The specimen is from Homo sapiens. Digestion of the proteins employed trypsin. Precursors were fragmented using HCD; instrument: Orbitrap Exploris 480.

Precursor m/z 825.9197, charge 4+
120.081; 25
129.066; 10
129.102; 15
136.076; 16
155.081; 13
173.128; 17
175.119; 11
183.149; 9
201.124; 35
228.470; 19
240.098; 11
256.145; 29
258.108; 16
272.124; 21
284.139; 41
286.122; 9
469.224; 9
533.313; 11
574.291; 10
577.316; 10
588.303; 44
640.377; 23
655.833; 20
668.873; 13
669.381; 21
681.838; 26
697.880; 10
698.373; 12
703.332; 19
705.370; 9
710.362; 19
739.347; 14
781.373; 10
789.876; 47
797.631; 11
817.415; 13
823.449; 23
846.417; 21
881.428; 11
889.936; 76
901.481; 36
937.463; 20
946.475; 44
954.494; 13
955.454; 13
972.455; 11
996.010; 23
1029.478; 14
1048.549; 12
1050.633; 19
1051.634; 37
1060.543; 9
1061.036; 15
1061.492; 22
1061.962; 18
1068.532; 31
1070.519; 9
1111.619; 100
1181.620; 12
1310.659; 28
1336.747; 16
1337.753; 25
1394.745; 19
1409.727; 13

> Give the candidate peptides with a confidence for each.
LSAMHGLIMGGLEVISITDNTPIPHN[+0.9840]GCRPR (0.98)

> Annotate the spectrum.
- 889.936: y16++
- 789.876: y14++
- 946.475: y17++
- 588.303: y5+
- 201.124: b2+
- 1068.532: b11+
- 1310.659: b13+
- 681.838: y12++
- 996.010: y18++
- 823.449: b8+
- 846.417: y15++
- 937.463: y17-H2O++
- 655.833: b13++
- 703.332: y6+
- 710.362: b7+
- 173.128: a2+
- 739.347: y13++
- 954.494: b9+
- 1409.727: b14+
- 1181.620: b12+
- 175.119: y1+
- 881.428: y16-NH3++
- 574.291: y10++
- 469.224: y8++
- 705.370: b14++

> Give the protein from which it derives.
Small ribosomal subunit protein uS11m (MRPS11, P82912), residues 159 to 189.

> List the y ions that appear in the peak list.
y1, y5, y6, y8, y10, y12, y13, y14, y15, y16, y17 and y18.

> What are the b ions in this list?
b2, b7, b8, b9, b11, b12, b13 and b14.

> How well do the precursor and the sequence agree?
Compared with the calculated m/z (825.9217), the error amounts to -2.4 ppm.